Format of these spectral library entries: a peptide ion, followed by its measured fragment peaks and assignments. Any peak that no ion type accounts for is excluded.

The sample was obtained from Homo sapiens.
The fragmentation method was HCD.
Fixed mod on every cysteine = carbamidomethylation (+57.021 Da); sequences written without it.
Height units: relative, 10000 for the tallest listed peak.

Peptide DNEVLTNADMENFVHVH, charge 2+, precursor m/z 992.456
(120.081 768) (immonium F);(156.077 1119) (y1);(216.099 733) (internal TN);(230.078 5381) (b2);(287.136 753) (internal TNA);(342.095 1080) (b3-NH3);(359.122 10000) (b3);(392.205 2603) (y3)
(458.190 4507) (b4);(857.400 820) (b8);(1012.468 1772) (y8);(1127.499 964) (y9);(1198.555 3425) (y10);(1312.574 1995) (y11);(1413.637 3101) (y12);(1526.700 2107) (y13)
Confidence: secure, 99%

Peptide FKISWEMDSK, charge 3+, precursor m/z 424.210
(120.081 4934) (immonium F);(129.102 8047) (y1-H2O);(130.086 1247) (y1-NH3);(147.113 1331) (y1);(159.092 3076) (immonium W);(201.124 507) (internal IS);(216.134 2058) (y2-H2O);(234.145 10000) (y2)
(246.124 311) (internal SW-CO);(247.074 326) (internal MD);(274.120 1007) (internal SW);(276.170 1637) (b2);(331.162 306) (y3-H2O);(349.172 2756) (y3);(371.244 557) (b3-H2O);(387.203 309) (b6-H2O^2)
(389.254 845) (b3);(476.289 563) (b4);(480.212 3796) (y4);(515.298 1138) (internal KISW);(591.244 1901) (y5-H2O);(609.252 2095) (y5);(662.360 837) (b5)
Confidence: secure, 99%